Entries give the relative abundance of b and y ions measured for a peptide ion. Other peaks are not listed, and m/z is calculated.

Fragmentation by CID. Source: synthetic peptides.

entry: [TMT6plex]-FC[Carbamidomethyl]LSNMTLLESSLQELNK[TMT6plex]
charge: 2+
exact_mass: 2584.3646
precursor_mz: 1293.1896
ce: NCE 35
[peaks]
376.276 : 100 = y1
377.239 : 10 = b1
490.319 : 260 = y2
537.269 : 180 = b2
603.403 : 280 = y3
650.353 : 230 = b3
732.445 : 240 = y4
737.385 : 260 = b4
851.428 : 490 = b5
860.504 : 260 = y5
968.517 : 10 = y15 2+
973.588 : 270 = y6
982.469 : 650 = b6
1025.059 : 20 = y16 2+
1060.620 : 300 = y7
1083.516 : 590 = b7
1147.652 : 1000 = y8
1196.600 : 760 = b8
1276.695 : 510 = y9
1309.685 : 440 = b9
1389.779 : 730 = y10
1438.727 : 790 = b10
1502.863 : 350 = y11
1525.759 : 170 = b11
1603.910 : 460 = y12
1612.791 : 70 = b12
1725.875 : 30 = b13
1734.951 : 160 = y13
1848.994 : 110 = y14
1853.934 : 130 = b14
1936.026 : 200 = y15
1982.976 : 180 = b15
END

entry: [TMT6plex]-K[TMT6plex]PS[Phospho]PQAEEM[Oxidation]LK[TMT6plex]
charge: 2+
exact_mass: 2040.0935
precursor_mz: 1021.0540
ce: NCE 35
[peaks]
376.276 : 70 = y1
489.360 : 40 = y2
574.318 : 20 = b6 2+
587.428 : 1000 = b1
636.395 : 30 = y3
638.839 : 20 = b7 2+
684.481 : 30 = b2
703.360 : 20 = b8 2+
765.438 : 70 = y4
833.420 : 120 = b10 2+
851.479 : 30 = b3
894.480 : 90 = y5
948.532 : 90 = b4
965.518 : 60 = y6
1076.591 : 50 = b5
1147.628 : 50 = b6
1190.629 : 510 = y8
1276.670 : 40 = b7
1357.627 : 230 = y9
1405.713 : 20 = b8
1454.680 : 410 = y10
1552.748 : 10 = b9
1665.832 : 40 = b10
END

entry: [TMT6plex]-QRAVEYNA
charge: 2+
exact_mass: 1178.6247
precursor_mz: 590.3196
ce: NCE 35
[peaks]
204.098 : 20 = y2
342.721 : 30 = b4 2+
358.229 : 20 = b1
367.161 : 20 = y3
407.243 : 360 = b5 2+
488.774 : 90 = b6 2+
496.204 : 10 = y4
514.330 : 50 = b2
545.796 : 1000 = b7 2+
585.367 : 10 = b3
684.435 : 40 = b4
813.478 : 80 = b5
822.410 : 40 = y7
976.541 : 50 = b6
END